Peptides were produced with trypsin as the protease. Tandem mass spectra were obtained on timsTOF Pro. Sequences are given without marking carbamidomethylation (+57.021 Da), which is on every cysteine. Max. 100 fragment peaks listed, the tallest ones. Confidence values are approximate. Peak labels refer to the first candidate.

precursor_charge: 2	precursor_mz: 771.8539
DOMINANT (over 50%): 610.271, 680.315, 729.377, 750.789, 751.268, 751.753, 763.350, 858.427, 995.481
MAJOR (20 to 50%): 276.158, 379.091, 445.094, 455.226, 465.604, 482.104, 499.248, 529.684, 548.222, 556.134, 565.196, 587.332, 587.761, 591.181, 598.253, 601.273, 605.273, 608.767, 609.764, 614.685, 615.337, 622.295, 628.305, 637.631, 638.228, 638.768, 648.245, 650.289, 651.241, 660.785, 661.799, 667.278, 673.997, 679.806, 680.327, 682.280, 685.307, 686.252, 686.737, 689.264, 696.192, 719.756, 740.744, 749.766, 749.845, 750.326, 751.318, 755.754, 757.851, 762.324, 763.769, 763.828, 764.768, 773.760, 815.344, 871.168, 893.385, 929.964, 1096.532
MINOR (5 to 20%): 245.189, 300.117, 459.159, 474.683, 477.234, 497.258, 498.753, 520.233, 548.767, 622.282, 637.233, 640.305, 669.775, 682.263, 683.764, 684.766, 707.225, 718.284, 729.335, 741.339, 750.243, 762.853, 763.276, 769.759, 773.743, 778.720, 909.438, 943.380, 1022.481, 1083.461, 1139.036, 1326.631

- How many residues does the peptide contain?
  13 residues in total.

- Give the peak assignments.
  b3 at 300.117 | a5 at 520.233 | b5 at 548.222 | y9(2+) at 548.767 | y5 at 615.337 | y10(2+) at 622.295 | b6-H2O at 667.278 | y11(2+) at 679.806 | y6 at 729.377 | precursor-H2O(2+) at 762.853 | precursor-NH3(2+) at 763.350 | y7 at 858.427 | y8 at 995.481 | y9 at 1096.532

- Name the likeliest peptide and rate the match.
  1. SPDFTHENPLETR	confident, 99%

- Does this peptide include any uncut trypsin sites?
  None present.

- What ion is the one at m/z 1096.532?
  Ion: y9. m/z: 1096.532. Corresponds to the last 9 residues (THENPLETR), charge 1+.

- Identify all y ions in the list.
  y5, y6, y7, y8, y9, y10 and y11.